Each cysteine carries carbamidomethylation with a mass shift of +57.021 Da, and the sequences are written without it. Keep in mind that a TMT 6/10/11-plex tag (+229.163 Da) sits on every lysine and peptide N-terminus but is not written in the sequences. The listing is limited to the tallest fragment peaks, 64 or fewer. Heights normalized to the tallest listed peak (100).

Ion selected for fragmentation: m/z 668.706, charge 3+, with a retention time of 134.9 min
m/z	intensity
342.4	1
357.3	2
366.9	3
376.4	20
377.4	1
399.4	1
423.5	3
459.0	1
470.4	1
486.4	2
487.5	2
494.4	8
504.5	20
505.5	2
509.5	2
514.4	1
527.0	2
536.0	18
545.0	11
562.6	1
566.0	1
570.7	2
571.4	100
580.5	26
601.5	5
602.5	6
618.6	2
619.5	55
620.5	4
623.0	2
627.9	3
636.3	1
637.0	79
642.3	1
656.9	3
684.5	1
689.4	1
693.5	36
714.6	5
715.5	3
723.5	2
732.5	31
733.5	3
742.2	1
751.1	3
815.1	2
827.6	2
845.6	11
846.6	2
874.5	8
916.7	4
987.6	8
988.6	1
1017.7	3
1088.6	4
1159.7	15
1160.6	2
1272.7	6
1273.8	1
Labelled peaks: b10-H2O++ = 571.4, b11++ = 637.0, y3 = 619.5, b12++ = 693.5, y4 = 732.5, b10++ = 580.5, y2 = 504.5, y1 = 376.4, b9-H2O++ = 536.0, b10 = 1159.7, y5 = 845.6, b9++ = 545.0, b8 = 987.6, b7 = 874.5, b8++ = 494.4, b11 = 1272.7, y3-NH3 = 602.5, y3-H2O = 601.5, y4-H2O = 714.6, y3 isotope = 620.5, y6 = 916.7, b9 = 1088.6, y7 = 1017.7, y5++ = 423.5, y4 isotope = 733.5, b13++ = 751.1, y4++ = 366.9, b11-H2O++ = 627.9, b10 isotope = 1160.6, b14++ = 815.1, y2-NH3 = 487.5, y7++ = 509.5, y5 isotope = 846.6, y2 isotope = 505.5, b8 isotope = 988.6, b11 isotope = 1273.8, y1 isotope = 377.4
Leading candidate: GTEGDGQITAILDQK
Match confidence: almost certain
Next best: none
Mods: only the fixed ones
Theoretical neutral mass: 2003.0941 Da
Share of listed intensity explained: 93%
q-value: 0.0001
Protein match: Protein RUFY3 (RUFY3, Q7L099)
Protein positions: 250-264
Protein's organism: Homo sapiens
Observed mass: 2003.096 Da
Order taken from the database: G1-Q7

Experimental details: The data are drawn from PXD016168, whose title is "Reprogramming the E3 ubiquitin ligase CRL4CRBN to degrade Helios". Organism of origin: Homo sapiens. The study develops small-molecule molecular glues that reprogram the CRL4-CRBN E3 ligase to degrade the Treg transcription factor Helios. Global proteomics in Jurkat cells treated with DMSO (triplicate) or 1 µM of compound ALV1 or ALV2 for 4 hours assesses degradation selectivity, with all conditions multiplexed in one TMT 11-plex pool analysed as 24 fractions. Conditions of this sample: run type: fraction series; strain: Jurkat; material: cells; health: T-cell acute lymphoblastic leukemia cell line; time: 4 hours; tmt channels: vehicle (DMSO) x3, ALV1 1 µM, ALV2 1 µM; fraction: 19. The sample was digested using trypsin. Acquired on Orbitrap Fusion Lumos with CID. The fragment scans are low resolution (about ±0.5 m/z).